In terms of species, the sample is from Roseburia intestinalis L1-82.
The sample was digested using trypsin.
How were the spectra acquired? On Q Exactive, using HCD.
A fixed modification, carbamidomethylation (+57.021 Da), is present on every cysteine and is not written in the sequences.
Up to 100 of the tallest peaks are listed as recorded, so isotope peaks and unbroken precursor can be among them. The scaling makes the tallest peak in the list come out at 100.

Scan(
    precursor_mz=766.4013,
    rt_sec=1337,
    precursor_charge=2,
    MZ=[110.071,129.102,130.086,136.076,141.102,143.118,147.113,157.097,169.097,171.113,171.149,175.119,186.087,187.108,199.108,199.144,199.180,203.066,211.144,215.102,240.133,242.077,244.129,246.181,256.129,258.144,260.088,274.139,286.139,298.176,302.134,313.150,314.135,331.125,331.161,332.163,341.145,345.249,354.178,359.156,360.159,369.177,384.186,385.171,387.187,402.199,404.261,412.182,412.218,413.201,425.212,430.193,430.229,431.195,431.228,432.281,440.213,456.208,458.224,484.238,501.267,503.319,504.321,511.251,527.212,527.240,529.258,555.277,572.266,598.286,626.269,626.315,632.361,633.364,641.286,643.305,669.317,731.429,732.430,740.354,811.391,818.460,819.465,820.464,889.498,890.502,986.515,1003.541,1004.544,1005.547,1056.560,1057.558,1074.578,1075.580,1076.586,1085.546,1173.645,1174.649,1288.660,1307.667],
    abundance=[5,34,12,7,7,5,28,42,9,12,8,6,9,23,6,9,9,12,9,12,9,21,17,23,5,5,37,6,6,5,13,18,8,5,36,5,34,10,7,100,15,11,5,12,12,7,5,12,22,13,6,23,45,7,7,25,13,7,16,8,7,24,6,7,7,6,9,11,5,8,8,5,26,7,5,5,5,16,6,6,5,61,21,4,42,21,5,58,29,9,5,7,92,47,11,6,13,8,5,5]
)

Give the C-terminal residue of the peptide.
K, that is, lysine.

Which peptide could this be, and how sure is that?
VGSDVANASVEASVVK
Certainty: 0.99

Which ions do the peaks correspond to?
ion	m/z
a2	129.102
y1-NH3	130.086
VA-CO internal	143.118
y1	147.113
b2	157.097
SV-H2O internal	169.097
VA internal	171.113
VV-CO internal	171.149
AN internal	186.087
SV internal	187.108
VV internal	199.144
SD internal	203.066
DV internal	215.102
ASV-H2O internal	240.133
GSD-H2O internal	242.077
b3	244.129
y2	246.181
ASV internal	258.144
GSD internal	260.088
DVA internal	286.139
SDV internal	302.134
a4	331.161
a4 iso1	332.163
b4-H2O	341.145
y3	345.249
b4	359.156
b4 iso1	360.159
ASVE internal	387.187
a5	430.229
y4	432.281
b5-H2O	440.213
b5	458.224
a6	501.267
y5	503.319
y5 iso1	504.321
b6-H2O	511.251
b6	529.258
y6	632.361
y6 iso1	633.364
b7	643.305
y7	731.429
y7 iso1	732.430
y8	818.460
y8 iso1	819.465
y8 iso2	820.464
y9	889.498
y9 iso1	890.502
y10-NH3	986.515
y10	1003.541
y10 iso1	1004.544
y10 iso2	1005.547
y11-H2O	1056.560
y11-NH3	1057.558
y11	1074.578
y11 iso1	1075.580
y11 iso2	1076.586
y12	1173.645
y12 iso1	1174.649

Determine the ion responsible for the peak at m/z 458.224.
m/z 458.224 is assigned as b5, that is, the first 5 residues (VGSDV), charge 1+.

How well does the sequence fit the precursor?
Calculated m/z 766.4018 implies an error of -0.6 ppm.

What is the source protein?
Large ribosomal subunit protein bL21 (rplU, C7G7S9), residues 48 to 63.

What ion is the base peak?
The ion observed at m/z 359.156 is b4. It represents the first 4 residues (VGSD), charge 1+.